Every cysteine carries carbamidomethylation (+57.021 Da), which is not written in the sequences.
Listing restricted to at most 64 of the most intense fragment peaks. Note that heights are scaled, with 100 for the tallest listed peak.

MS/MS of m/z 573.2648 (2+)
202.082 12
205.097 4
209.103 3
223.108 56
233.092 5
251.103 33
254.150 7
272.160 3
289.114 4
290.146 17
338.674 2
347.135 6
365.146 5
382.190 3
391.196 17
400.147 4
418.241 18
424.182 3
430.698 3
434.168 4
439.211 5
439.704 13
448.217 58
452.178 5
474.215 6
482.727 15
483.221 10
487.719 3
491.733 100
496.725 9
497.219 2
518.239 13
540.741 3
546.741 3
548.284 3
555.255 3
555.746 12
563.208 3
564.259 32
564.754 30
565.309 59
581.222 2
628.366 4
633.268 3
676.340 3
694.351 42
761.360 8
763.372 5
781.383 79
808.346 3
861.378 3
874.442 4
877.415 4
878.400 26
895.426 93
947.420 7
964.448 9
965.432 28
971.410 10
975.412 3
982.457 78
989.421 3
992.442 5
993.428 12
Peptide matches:
#1 YSNSEFKDR (confidence 0.99)
Calculated mass: 1144.5149 Da
Error: +0.1 ppm
Intensity explained: 87%
Protein: Protein disulfide-isomerase (CTHT_0067360, G0SGS2)
Organism: Chaetomium thermophilum
Neutral mass: 1144.515 Da
Order not fixed by the main ion series: none
Fragment ions: {"202.082": "internal SN", "223.108": "a2", "233.092": "b2-H2O", "251.103": "b2", "289.114": "internal SNS", "290.146": "y2", "338.674": "y5-H2O 2+", "347.135": "b3-H2O", "365.146": "b3", "382.190": "y6-H2O 2+", "391.196": "y6 2+", "418.241": "y3", "424.182": "a4", "434.168": "b4-H2O", "439.211": "y7-H2O 2+", "439.704": "y7-NH3 2+", "448.217": "y7 2+", "452.178": "b4", "482.727": "y8-H2O 2+", "483.221": "y8-NH3 2+", "491.733": "y8 2+", "548.284": "y4-NH3", "563.208": "b5-H2O", "564.259": "prec-H2O 2+", "564.754": "prec-NH3 2+", "565.309": "y4", "581.222": "b5", "676.340": "y5-H2O", "694.351": "y5", "763.372": "y6-H2O", "781.383": "y6", "877.415": "y7-H2O", "878.400": "y7-NH3", "895.426": "y7", "964.448": "y8-H2O", "965.432": "y8-NH3", "971.410": "b8", "982.457": "y8"}

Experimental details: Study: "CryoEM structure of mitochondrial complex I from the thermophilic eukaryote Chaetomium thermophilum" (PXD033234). Species sampled: Thermochaetoides thermophila. Proteins were subjected to digestion with trypsin. Run on Orbitrap Fusion Lumos, fragmented with HCD.